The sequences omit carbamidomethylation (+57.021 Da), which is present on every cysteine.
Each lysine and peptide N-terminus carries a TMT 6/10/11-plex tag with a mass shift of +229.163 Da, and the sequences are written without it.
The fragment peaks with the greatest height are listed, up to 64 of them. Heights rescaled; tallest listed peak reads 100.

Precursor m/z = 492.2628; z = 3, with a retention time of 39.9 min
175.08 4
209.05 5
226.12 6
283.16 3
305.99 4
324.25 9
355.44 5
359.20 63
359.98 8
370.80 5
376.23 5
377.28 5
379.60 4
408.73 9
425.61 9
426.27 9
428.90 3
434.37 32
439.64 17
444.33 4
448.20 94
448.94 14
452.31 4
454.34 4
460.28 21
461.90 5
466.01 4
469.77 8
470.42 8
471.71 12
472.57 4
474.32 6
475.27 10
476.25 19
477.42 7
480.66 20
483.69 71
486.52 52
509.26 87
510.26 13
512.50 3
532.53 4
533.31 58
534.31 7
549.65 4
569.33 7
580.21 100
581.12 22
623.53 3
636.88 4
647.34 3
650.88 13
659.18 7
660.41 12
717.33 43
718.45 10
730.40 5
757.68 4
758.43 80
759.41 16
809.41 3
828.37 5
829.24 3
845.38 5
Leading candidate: FVGPQHAGNYR
Assignment confidence: very high, 99%
Mods: only the fixed ones; Calculated mass: 1473.7680 Da; Precursor error: -1.0 ppm; Bond coverage: 10 of 10; Species: Homo sapiens; Observed mass: 1473.767 Da; Peptide ends: one end was not made by the enzyme
Peak annotations:
175.08  y1
359.20  y6++
377.28  b1
448.20  b6++
452.31  y3
471.71  y8++
476.25  b2
477.42  b2 isotope
483.69  b7++
486.52  precursor-H2O+++
509.26  y4
510.26  y4 isotope
533.31  b3
534.31  b3 isotope
569.33  b9++
580.21  y5
581.12  y5 isotope
650.88  b10++
717.33  y6
718.45  y6 isotope
758.43  b5
759.41  b5 isotope
828.37  y7-NH3
829.24  y7-NH3 isotope
845.38  y7

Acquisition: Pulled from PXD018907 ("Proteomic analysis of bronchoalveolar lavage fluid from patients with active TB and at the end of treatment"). The sample derives from Homo sapiens. Sample details: material: bronchoalveolar lavage fluid supernatant; mixed groups: active TB pretreatment and end of treatment in one TMT set; extract: albumin and IgG depleted, C18 StageTip fractionated peptides; fraction: fraction 4. Peptides were produced with trypsin as the protease. Setup: Orbitrap Fusion Lumos, CID. Low-resolution MS/MS; allow 0.5 m/z on fragment masses.